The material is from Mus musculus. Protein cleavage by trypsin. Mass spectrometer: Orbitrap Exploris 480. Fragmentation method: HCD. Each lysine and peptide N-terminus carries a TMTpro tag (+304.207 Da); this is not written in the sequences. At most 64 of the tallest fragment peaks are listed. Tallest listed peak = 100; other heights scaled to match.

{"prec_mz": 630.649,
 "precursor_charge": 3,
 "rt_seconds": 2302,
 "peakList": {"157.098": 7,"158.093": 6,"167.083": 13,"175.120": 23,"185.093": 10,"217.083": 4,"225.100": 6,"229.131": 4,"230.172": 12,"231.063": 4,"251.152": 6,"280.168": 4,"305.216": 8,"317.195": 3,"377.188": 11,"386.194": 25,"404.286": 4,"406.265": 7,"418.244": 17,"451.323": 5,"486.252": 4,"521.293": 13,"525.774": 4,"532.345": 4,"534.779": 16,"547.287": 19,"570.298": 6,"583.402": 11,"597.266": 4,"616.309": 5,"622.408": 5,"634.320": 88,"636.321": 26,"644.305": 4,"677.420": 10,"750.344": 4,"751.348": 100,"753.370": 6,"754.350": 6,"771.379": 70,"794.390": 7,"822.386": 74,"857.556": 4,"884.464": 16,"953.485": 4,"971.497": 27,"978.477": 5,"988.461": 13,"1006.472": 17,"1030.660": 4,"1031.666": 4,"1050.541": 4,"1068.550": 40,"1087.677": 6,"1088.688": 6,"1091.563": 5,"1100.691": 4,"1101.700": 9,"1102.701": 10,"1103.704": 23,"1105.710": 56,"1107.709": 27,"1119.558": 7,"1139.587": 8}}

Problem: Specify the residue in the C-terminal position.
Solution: Arginine [R].

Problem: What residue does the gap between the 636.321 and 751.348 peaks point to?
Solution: With a residue mass of 115.027, aspartate (D) matches the gap of 115.027.

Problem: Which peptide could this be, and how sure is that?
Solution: TDDDAPSLHSETAAR, confident, 99%

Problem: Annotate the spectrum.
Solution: 157.098: int(PS-CO); 158.093: y(1)-NH3; 167.083: int(PS-H2O); 175.120: y(1); 185.093: int(PS); 217.083: int(SE); 225.100: int(HS); 229.131: y(2)-NH3; 231.063: int(DD); 251.152: int(LH); 305.216: cleaved tag; 317.195: y(3); 377.188: y(7)-H2O++; 386.194: y(7)++; 406.265: b(1); 418.244: y(4); 486.252: y(9)++; 521.293: b(2); 525.774: y(10)-H2O++; 534.779: y(10)++; 547.287: y(5); 570.298: y(11)++; 616.309: y(6)-H2O; 634.320: y(6); 636.321: b(3); 751.348: b(4); 753.370: y(7)-H2O; 754.350: y(7)-NH3; 771.379: y(7); 794.390: a(5); 822.386: b(5); 884.464: y(8); 953.485: y(9)-H2O; 971.497: y(9); 978.477: a(7); 988.461: b(7)-H2O; 1006.472: b(7); 1050.541: y(10)-H2O; 1068.550: y(10); 1091.563: a(8); 1119.558: b(8); 1139.587: y(11)